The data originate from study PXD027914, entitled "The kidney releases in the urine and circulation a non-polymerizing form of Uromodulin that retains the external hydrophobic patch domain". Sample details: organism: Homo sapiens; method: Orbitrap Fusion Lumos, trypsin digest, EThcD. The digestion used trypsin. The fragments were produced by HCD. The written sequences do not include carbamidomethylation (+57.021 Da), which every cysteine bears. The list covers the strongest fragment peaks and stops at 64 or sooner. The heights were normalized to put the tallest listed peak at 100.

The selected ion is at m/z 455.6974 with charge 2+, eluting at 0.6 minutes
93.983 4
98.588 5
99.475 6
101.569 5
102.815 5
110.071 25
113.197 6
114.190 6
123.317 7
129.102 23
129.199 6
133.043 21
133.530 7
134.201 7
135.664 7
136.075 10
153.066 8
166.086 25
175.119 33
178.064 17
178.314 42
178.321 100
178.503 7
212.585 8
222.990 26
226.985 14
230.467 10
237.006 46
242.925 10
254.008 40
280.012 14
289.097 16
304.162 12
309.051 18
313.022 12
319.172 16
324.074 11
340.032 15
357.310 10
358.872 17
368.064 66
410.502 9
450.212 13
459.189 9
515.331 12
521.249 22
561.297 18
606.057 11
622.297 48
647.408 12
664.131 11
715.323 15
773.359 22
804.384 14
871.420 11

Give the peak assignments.
175.12 [y1+] | 319.17 [y3+] | 450.21 [y4+] | 521.25 [y5+] | 622.30 [y6+] | 289.10 [b2+] | 133.04 [a1+]

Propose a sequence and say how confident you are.
CQTAMGSR [0.99]

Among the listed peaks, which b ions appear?
b2.

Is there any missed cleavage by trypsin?
The peptide contains none.